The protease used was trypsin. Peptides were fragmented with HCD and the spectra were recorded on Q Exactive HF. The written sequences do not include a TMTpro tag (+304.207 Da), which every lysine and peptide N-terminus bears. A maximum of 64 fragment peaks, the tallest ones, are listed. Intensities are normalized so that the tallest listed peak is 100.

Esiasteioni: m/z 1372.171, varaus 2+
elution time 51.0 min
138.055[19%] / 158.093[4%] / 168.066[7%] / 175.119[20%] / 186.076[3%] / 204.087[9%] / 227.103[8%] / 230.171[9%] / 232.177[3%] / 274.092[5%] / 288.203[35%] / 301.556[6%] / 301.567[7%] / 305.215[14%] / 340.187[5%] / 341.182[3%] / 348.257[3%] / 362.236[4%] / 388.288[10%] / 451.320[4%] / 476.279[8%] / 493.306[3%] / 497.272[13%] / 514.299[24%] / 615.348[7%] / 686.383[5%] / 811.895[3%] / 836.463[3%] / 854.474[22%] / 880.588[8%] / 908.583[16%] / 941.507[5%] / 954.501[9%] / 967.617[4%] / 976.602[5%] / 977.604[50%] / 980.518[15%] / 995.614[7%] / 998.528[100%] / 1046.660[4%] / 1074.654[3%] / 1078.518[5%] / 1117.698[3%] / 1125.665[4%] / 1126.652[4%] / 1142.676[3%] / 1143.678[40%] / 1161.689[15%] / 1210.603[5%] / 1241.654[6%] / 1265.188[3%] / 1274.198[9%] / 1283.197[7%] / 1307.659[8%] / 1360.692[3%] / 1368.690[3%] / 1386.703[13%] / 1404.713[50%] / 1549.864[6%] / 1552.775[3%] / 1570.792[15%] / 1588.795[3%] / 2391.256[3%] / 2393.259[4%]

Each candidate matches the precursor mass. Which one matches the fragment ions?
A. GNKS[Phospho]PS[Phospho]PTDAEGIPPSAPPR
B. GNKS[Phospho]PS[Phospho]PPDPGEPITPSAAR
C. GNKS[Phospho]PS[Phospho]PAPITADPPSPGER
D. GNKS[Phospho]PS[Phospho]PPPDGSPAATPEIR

Choose D, GNKS[Phospho]PS[Phospho]PPPDGSPAATPEIR. How many b and y ions does each candidate match? 6 for A, 9 for B, 6 for C and 14 for D.

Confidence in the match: confident, 99%
Ion assignments: 158.09 [y1-NH3]; 175.12 [y1]; 227.10 [internal PE]; 288.20 [y2]; 305.22 [tag ion]; 340.19 [internal PEI]; 341.18 [internal PAAT]; 362.24 [b1]; 476.28 [b2]; 497.27 [y4-NH3]; 514.30 [y4]; 615.35 [y5]; 686.38 [y6]; 836.46 [y8-H2O]; 854.47 [y8]; 880.59 [a3]; 908.58 [b3]; 941.51 [y9]; 977.60 [b4-H3PO4]; 980.52 [y10-H2O]; 998.53 [y10]; 1074.65 [b5-H3PO4]; 1210.60 [y12]; 1241.65 [b6-H3PO4]; 1307.66 [y13]; 1386.70 [y14-H2O]; 1404.71 [y14]; 1570.79 [y16-H3PO4]